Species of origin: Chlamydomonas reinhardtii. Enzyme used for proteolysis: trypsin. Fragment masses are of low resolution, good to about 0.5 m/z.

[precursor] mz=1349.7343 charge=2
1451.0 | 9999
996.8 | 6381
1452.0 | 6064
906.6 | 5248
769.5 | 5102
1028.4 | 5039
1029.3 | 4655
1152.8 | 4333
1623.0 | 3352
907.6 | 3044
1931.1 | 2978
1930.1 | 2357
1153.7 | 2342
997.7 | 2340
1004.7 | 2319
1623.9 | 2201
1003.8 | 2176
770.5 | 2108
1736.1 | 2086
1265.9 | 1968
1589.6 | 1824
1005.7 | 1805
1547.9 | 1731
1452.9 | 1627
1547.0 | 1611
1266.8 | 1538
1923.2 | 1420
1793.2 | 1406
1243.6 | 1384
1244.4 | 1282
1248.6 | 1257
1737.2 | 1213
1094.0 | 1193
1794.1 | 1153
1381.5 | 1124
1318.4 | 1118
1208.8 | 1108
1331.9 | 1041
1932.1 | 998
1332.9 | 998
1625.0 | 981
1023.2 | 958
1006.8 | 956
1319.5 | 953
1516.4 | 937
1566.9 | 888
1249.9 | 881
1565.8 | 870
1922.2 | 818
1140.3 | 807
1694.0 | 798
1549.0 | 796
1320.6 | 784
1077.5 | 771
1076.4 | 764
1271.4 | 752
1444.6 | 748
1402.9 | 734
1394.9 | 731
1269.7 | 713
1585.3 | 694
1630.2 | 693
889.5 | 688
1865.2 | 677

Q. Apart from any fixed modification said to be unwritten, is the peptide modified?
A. Modifications to report: none.

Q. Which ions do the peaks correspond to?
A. 769.5 [y7], 906.6 [y8 +H], 1005.7 [y9 +V], 1152.8 [y10 +F], 1265.9 [y11 +I], 1451.0 [y13 +GK], 1623.0 [y15 +GD], 1736.1 [y16 +I], 1865.2 [y17 +E], 1922.2 [y18 +G], 1248.6 [b13], 1547.0 [b16 +GKI], 1694.0 [b17 +F], 1793.2 [b18 +V], 1930.1 [b19 +H], 889.5 [y8-NH3], 770.5 [y7 isotope], 907.6 [y8 isotope], 1006.8 [y9 isotope], 1153.7 [y10 isotope], 1266.8 [y11 isotope], 1452.0 [y13 isotope], 1623.9 [y15 isotope], 1737.2 [y16 isotope], 1794.1 [b18 isotope], 1931.1 [b19 isotope]

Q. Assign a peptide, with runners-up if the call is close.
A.
- LVAASAYTGEIGDGKIFVHPVAEVVR, 99%